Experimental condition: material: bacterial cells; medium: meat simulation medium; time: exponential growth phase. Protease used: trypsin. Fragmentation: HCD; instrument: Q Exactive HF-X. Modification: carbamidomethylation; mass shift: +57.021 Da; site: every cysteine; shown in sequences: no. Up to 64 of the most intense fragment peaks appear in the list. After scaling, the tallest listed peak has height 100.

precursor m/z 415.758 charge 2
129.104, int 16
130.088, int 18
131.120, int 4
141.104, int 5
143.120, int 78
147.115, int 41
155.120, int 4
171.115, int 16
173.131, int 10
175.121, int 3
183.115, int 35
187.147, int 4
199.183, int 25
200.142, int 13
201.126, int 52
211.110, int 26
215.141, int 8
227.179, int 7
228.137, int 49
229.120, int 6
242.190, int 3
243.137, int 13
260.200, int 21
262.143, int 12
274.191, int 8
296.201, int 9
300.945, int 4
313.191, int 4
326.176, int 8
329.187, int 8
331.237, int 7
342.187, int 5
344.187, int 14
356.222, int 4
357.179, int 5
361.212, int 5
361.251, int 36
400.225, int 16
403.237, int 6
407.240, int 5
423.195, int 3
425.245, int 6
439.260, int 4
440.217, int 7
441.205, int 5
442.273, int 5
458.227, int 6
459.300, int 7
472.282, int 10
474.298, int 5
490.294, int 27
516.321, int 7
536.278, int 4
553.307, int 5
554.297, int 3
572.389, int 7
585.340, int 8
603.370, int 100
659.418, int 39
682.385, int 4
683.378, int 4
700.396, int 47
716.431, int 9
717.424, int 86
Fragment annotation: 147.115 y1+ +K, 260.200 y2+ +L, 361.251 y3+ +T, 490.294 y4+ +E, 717.424 y6+ +NL, 228.137 b2+ +LN, 129.104 y1-H2O+, 130.088 y1-NH3+, 242.190 y2-H2O+, 472.282 y4-H2O+, 700.396 y6-NH3+, 211.110 b2-NH3+, 553.307 b5-H2O+, 200.142 a2+, 187.147 TL-CO internal, 215.141 TL internal, 243.137 LE internal, 326.176 LET-H2O internal, 344.187 LET internal, 357.179 NLE internal, 458.227 NLET internal
Plausible peptides:
#1 LNLETLK: 98%
Chemical formula: C37H67N9O12; Calculated mass: 829.4909 Da; Cleavages seen: 6 of 6; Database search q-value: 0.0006
Likely interfering peptide: LLEIVDK, charge 2, m/z 415.26; its peaks: 227.179 b2+, 262.143 y2+, 356.222 b3+, 361.212 y3+, 474.298 y4+, 716.431 y6+